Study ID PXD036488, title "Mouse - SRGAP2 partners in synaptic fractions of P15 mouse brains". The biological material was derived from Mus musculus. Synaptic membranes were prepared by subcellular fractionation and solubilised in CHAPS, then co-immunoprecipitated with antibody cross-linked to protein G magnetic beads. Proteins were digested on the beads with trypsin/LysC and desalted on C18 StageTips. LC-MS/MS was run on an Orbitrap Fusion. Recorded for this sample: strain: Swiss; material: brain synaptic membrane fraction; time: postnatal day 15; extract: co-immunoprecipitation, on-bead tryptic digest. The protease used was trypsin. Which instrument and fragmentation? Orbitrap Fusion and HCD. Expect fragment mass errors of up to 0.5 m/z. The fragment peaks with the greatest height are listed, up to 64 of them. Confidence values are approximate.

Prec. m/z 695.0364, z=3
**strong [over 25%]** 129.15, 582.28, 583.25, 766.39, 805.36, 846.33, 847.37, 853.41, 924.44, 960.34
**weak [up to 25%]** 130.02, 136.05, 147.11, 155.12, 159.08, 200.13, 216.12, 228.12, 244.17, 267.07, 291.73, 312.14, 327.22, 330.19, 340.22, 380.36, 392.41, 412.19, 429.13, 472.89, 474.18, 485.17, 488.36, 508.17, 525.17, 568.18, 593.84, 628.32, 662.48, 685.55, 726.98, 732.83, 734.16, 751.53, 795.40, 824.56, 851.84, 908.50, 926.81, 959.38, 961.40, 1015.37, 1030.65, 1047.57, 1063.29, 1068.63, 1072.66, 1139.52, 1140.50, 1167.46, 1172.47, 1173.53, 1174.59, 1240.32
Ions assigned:
* 200.13 = b_2
* 228.12 = b_5^2+
* 291.73 = y_6^2+
* 312.14 = y_3-NH3
* 472.89 = b_9^2+
* 485.17 = y_5
* 508.17 = b_10^2+
* 582.28 = y_6
* 751.53 = b_16^2+
* 766.39 = y_8
* 853.41 = y_9
* 924.44 = y_10
* 1015.37 = b_10
* 1068.63 = y_12
* 1139.52 = y_13
* 1140.50 = y_13 isotope
Top candidate: KAPGTQM[Oxidation]LTAGSASALPGVGPR - high
Mods: oxidation on M7
Monoisotopic mass: 2082.0892 Da
Precursor error: -0.9 ppm
Explained intensity: 30%
Bond coverage: 9 of 21
Species: Mus musculus